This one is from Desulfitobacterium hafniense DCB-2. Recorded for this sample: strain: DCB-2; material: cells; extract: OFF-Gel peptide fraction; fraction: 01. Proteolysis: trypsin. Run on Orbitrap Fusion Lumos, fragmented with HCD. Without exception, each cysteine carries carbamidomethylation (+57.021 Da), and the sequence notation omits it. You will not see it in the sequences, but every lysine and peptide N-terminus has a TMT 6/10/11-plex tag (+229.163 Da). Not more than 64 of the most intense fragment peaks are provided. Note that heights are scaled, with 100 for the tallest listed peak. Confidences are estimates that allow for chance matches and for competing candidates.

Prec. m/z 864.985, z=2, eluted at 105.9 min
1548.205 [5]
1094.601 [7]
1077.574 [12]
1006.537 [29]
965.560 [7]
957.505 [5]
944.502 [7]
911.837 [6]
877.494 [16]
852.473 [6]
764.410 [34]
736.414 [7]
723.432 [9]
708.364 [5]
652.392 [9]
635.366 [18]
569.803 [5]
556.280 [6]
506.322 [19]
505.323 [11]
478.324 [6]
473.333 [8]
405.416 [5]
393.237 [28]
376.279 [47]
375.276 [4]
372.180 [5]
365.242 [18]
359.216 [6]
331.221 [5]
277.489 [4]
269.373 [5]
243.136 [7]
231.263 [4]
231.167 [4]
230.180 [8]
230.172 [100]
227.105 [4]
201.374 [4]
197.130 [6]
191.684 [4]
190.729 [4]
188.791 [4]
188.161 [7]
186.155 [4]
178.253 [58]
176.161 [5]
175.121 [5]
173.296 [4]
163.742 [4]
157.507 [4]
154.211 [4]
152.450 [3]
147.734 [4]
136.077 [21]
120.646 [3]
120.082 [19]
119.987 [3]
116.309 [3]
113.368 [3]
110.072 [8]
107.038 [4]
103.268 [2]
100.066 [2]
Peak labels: 376.279 y1 +K, 505.323 y2 +Q(deam), 652.392 y3 +F, 723.432 y4 +A, 852.473 y5 +E, 965.560 y6 +L, 1094.601 y7 +E, 393.237 b1 +Y, 506.322 b2 +I, 635.366 b3 +E, 764.410 b4 +E, 877.494 b5 +L, 1006.537 b6 +E, 1077.574 b7 +A, 365.242 a1, 478.324 a2, 736.414 a4, 243.136 internal IE, 372.180 internal IEE, 120.082 imm. F, 136.077 imm. Y, 230.172 cleaved tag
Peptide matches:
* YIEELEAFQ(deam)K (99%)
Chemical formula: C75[13C]8H127N13[15N]2O24
Explained intensity: 64%
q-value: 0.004
Measured neutral mass: 1727.955 Da